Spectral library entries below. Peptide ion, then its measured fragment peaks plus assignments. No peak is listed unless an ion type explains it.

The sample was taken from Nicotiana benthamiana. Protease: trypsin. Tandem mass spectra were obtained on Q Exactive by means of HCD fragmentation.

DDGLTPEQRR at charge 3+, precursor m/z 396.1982
mz:171.113; h:11; id:internal GL,
mz:175.119; h:27; id:y1,
mz:203.067; h:26; id:a2,
mz:230.143; h:18; id:y3^2,
mz:231.061; h:22; id:b2,
mz:288.084; h:8; id:b3,
mz:334.677; h:17; id:y5-NH3^2,
mz:337.151; h:8; id:internal PEQ-H2O,
mz:343.190; h:54; id:y5^2,
mz:355.162; h:7; id:internal PEQ,
mz:385.202; h:7; id:y6-NH3^2,
mz:393.715; h:57; id:y6^2,
mz:450.257; h:14; id:y7^2,
mz:478.768; h:100; id:y8^2,
mz:511.263; h:5; id:internal PEQR,
mz:527.274; h:5; id:y9-H2O^2,
mz:536.279; h:8; id:y9^2,
mz:571.296; h:6; id:y4-NH3,
mz:668.348; h:21; id:y5-NH3,
mz:685.378; h:11; id:y5,
mz:769.399; h:4; id:y6-NH3
Match confidence: almost certain

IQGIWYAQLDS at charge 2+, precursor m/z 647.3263
mz:159.091; h:43; id:imm. W,
mz:203.066; h:43; id:y2-H2O,
mz:221.076; h:73; id:y2,
mz:225.123; h:31; id:b2-NH3,
mz:242.149; h:64; id:b2,
mz:299.171; h:100; id:b3,
mz:316.149; h:27; id:y3-H2O,
mz:334.160; h:20; id:y3,
mz:363.165; h:34; id:internal YAQ,
mz:384.259; h:39; id:a4,
mz:412.254; h:34; id:b4,
mz:421.185; h:22; id:internal WYA,
mz:428.212; h:21; id:internal AQLD,
mz:444.209; h:18; id:y4-H2O,
mz:598.333; h:27; id:b5,
mz:761.397; h:69; id:b6,
mz:832.431; h:39; id:b7,
mz:960.494; h:32; id:b8
Match confidence: almost certain

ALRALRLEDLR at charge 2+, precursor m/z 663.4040
mz:157.108; h:4; id:y1-H2O,
mz:158.093; h:1; id:y1-NH3,
mz:175.119; h:13; id:y1,
mz:270.191; h:1; id:y2-H2O,
mz:271.176; h:2; id:y2-NH3,
mz:288.202; h:100; id:y2,
mz:341.227; h:3; id:b3,
mz:386.202; h:1; id:y3-NH3,
mz:403.229; h:7; id:y3,
mz:511.295; h:1; id:b9-NH3^2,
mz:519.807; h:7; id:b9^2,
mz:576.351; h:3; id:b10^2,
mz:654.398; h:49; id:parent-H2O^2,
mz:654.893; h:89; id:parent-NH3^2,
mz:794.536; h:1; id:b7,
mz:906.554; h:2; id:b8-NH3,
mz:923.581; h:7; id:b8,
mz:968.536; h:1; id:y8-NH3,
mz:985.574; h:3; id:y8,
mz:1020.599; h:5; id:b9-H2O,
mz:1021.578; h:25; id:b9-NH3,
mz:1038.603; h:46; id:b9,
mz:1134.663; h:2; id:b10-NH3,
mz:1151.702; h:4; id:b10
Match confidence: almost certain

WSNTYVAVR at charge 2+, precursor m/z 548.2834
mz:158.092; h:7; id:y1-NH3,
mz:159.091; h:90; id:imm. W,
mz:175.119; h:43; id:y1,
mz:246.124; h:8; id:a2,
mz:265.118; h:9; id:internal TY,
mz:270.181; h:23; id:internal VAV,
mz:274.119; h:10; id:b2,
mz:274.188; h:7; id:y2,
mz:345.224; h:33; id:y3,
mz:371.136; h:5; id:b3-NH3,
mz:444.292; h:37; id:y4,
mz:472.182; h:6; id:b4-NH3,
mz:607.356; h:39; id:y5,
mz:708.403; h:36; id:y6,
mz:805.421; h:11; id:y7-NH3,
mz:822.445; h:67; id:y7,
mz:891.466; h:10; id:y8-H2O,
mz:892.458; h:14; id:y8-NH3,
mz:909.478; h:100; id:y8
Match confidence: almost certain

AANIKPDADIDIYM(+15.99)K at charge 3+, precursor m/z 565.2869
mz:230.149; h:21; id:y2-CH4SO,
mz:257.123; h:51; id:b3,
mz:294.147; h:50; id:y2,
mz:342.214; h:27; id:a4,
mz:370.208; h:34; id:b4,
mz:393.216; h:30; id:y3-CH4SO,
mz:457.210; h:68; id:y3,
mz:506.297; h:23; id:y4-CH4SO,
mz:570.295; h:34; id:y4,
mz:621.323; h:66; id:y5-CH4SO,
mz:685.321; h:91; id:y5,
mz:798.408; h:24; id:y6,
mz:896.446; h:100; id:b9,
mz:1132.552; h:47; id:y10-CH4SO,
mz:1196.549; h:71; id:y10
Match confidence: almost certain